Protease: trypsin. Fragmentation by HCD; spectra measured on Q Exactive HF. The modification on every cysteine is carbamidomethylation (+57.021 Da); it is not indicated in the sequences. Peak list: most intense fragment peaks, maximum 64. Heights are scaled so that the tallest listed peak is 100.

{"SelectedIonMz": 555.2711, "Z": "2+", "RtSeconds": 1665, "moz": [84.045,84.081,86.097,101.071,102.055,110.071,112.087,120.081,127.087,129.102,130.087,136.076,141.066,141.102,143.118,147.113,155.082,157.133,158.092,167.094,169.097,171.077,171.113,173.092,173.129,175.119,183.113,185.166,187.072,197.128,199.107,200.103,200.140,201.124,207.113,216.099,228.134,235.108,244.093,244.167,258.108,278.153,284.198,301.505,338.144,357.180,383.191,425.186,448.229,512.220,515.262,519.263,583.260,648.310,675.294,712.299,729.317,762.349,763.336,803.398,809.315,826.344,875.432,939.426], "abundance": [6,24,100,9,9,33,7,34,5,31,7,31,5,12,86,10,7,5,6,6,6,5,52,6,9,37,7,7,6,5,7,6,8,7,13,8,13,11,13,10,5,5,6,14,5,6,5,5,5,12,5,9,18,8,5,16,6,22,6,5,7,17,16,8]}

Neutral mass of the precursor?
1108.528 Da, where the mass equals 2 times (m/z − 1.00728).

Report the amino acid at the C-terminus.
Lysine, written K.

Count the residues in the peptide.
Length: 10 residues.

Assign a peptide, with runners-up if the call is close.
AVLNEASM(+15.99)MK 0.90; alternatively AVLNEASMM(+15.99)K 0.10

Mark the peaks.
84.045 [immonium E-H2O], 84.081 [immonium K-NH3], 86.097 [immonium L/I], 102.055 [immonium E], 129.102 [y1-H2O], 130.087 [y1-NH3], 143.118 [a2], 147.113 [y1], 171.113 [b2], 278.153 [y2], 284.198 [b3], 425.186 [y3], 512.220 [y4], 519.263 [y5-CH4SO], 583.260 [y5], 712.299 [y6], 762.349 [y7-CH4SO], 809.315 [y7-NH3], 826.344 [y7], 875.432 [y8-CH4SO], 939.426 [y8]

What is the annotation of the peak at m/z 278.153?
What appears at m/z 278.153 is y2, namely the last 2 residues (MK), charge 1+.

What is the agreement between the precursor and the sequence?
The error is +1.8 ppm, given a calculated m/z of 555.2701.